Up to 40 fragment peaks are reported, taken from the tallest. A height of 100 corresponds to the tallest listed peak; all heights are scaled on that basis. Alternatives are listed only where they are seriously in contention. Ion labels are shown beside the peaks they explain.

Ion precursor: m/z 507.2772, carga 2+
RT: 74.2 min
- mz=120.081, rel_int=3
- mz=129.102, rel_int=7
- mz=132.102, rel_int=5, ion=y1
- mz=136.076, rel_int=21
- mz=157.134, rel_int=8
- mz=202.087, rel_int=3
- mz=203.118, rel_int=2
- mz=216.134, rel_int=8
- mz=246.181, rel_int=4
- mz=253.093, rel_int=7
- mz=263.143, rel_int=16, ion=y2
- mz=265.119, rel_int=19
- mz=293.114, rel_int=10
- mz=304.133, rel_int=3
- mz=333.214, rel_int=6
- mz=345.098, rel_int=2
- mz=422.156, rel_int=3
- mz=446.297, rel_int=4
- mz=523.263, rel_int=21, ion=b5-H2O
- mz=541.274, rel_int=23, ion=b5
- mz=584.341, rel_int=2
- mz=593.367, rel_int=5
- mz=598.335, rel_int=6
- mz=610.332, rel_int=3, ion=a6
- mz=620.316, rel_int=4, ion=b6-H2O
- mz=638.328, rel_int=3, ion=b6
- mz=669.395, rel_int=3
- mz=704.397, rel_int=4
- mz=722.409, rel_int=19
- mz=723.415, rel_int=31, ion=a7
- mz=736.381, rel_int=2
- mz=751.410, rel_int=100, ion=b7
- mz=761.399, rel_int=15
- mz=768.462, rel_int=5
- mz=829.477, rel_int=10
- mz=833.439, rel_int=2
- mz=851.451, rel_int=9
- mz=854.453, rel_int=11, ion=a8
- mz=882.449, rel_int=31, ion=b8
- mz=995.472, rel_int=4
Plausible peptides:
1. REAPSPLMI	near certain
Matched intensity: 56%
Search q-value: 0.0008
Source protein: Bromodomain-containing protein 4 (BRD4, O60885)
Organism: Homo sapiens
Observed mass: 1012.540 Da
Further peaks fit a co-eluting peptide: YEEFLSKV [z=2] - y2 246.18, b2 293.11, y3 333.21, b3 422.16, y4 446.30, y5 593.37, y6 722.41, y7 851.45

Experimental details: Biological source: Homo sapiens. Sample conditions: material: primary tumor tissue (large intestine); clinical group: mucinous adenocarcinoma; extract: HLA class I peptides (W6/32 immunoprecipitation). Protease treatment was omitted before the peptides were measured. What were the spectra measured on? Orbitrap Ascend.